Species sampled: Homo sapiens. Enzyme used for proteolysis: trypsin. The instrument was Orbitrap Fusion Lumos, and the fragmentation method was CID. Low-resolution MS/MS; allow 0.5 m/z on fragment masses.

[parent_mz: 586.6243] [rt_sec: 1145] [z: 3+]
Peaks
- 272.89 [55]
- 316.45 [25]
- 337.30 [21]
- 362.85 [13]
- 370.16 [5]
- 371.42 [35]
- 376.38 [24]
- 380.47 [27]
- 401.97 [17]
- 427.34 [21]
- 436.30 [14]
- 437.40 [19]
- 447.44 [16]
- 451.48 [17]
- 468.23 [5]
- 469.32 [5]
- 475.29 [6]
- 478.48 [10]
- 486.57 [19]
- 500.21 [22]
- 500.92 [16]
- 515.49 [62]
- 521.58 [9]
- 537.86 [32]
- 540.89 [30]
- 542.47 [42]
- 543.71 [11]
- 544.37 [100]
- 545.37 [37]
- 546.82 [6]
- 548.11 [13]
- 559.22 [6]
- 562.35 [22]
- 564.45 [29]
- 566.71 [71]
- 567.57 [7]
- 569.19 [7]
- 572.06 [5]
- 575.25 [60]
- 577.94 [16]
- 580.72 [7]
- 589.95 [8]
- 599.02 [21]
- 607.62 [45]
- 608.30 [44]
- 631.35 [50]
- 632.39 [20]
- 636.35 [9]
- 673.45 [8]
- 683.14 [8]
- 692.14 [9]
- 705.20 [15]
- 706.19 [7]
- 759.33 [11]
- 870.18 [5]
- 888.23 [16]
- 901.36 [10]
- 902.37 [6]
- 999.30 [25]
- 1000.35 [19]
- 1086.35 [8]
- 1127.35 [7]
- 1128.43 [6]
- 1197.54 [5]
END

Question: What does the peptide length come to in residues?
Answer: 12 residues long.

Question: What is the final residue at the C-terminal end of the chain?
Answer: Lysine [K].

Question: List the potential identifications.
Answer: [+229.1629]-S[+79.9663]APAS[+79.9663]PVQSPAK[+229.1629] 99%

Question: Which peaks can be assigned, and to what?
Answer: 376.38 -> y1, 447.44 -> y2, 544.37 -> y3, 272.89 -> y3²⁺, 631.35 -> y4, 316.45 -> y4²⁺, 759.33 -> y5, 380.47 -> y5²⁺, 478.48 -> y7²⁺, 468.23 -> b2, 636.35 -> b4, 999.30 -> b7, 500.21 -> b7²⁺, 1127.35 -> b8, 564.45 -> b8²⁺, 692.14 -> b11²⁺, 370.16 -> b2-H3PO4, 705.20 -> b5-H3PO4, 401.97 -> b6-H3PO4²⁺, 901.36 -> b7-H3PO4, 451.48 -> b7-H3PO4²⁺, 515.49 -> b8-H3PO4²⁺, 1197.54 -> b9-NH3, 599.02 -> b9-H2O²⁺, 607.62 -> b9²⁺ or b10-H3PO4²⁺, 580.72 -> parent-H2O³⁺, 545.37 -> y3+i, 632.39 -> y4+i, 706.19 -> b5-H3PO4+i, 902.37 -> b7-H3PO4+i, 1000.35 -> b7+i, 1128.43 -> b8+i

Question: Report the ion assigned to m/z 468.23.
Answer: The peak at m/z 468.23 is assigned to b2, which represents the first 2 residues (SA), charge 1+.